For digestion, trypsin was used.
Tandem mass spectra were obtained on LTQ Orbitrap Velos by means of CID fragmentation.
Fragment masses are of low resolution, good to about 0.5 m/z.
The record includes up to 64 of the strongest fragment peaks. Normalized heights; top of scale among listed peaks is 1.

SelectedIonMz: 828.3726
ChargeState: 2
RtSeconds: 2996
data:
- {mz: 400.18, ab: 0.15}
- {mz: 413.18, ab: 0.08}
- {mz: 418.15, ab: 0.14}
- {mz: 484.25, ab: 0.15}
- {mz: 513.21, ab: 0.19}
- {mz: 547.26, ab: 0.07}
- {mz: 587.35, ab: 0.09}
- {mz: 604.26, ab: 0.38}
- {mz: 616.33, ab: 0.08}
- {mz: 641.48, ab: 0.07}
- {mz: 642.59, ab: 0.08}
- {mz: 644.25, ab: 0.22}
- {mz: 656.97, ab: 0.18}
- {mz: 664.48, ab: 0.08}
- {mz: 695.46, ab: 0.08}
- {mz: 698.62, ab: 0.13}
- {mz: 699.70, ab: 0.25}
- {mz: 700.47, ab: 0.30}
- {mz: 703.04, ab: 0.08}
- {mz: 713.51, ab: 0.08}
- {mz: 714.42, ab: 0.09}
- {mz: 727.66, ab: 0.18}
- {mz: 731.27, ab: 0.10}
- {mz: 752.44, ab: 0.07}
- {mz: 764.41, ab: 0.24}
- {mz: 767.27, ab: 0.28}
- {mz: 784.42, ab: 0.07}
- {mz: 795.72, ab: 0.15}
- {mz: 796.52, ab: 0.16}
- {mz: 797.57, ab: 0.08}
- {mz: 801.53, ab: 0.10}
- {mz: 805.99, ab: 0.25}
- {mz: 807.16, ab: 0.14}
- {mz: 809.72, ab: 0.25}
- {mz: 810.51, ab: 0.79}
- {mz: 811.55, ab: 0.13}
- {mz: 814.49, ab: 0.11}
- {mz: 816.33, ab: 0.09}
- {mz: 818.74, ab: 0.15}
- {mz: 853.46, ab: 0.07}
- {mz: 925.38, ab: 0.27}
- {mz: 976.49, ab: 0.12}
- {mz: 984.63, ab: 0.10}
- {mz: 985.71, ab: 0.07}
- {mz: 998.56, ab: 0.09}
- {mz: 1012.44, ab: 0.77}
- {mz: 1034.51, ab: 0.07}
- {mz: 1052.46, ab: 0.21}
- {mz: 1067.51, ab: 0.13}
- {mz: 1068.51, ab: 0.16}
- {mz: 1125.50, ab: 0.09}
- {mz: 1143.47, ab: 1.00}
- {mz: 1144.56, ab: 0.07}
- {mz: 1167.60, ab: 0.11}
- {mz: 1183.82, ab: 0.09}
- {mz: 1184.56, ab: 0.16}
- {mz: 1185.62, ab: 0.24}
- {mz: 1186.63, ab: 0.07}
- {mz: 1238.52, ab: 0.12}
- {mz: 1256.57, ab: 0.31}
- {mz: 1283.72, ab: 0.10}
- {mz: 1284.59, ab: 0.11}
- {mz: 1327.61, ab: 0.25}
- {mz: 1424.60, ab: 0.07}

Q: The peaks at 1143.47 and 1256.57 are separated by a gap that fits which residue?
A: Measured gap 113.10 versus residue mass 113.08: a match to leucine or isoleucine (L/I).

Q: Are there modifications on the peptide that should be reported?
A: Nope.

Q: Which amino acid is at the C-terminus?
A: Arginine (R).

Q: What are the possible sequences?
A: DGGVAIMSTGYGEGEGR (secure, 99%)

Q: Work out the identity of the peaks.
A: 400.18 b5; 413.18 y8^2; 418.15 y4; 513.21 b6; 547.26 y5; 604.26 y6; 616.33 a7; 644.25 b7; 664.48 y13^2; 731.27 b8; 767.27 y7; 925.38 y9; 1012.44 y10; 1034.51 b11-H2O; 1052.46 b11; 1143.47 y11; 1144.56 y11 13C; 1238.52 b13; 1256.57 y12; 1327.61 y13; 1424.60 b15

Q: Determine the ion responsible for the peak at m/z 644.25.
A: The annotation at m/z 644.25 is b7, which stands for the first 7 residues (DGGVAIM), charge 1+.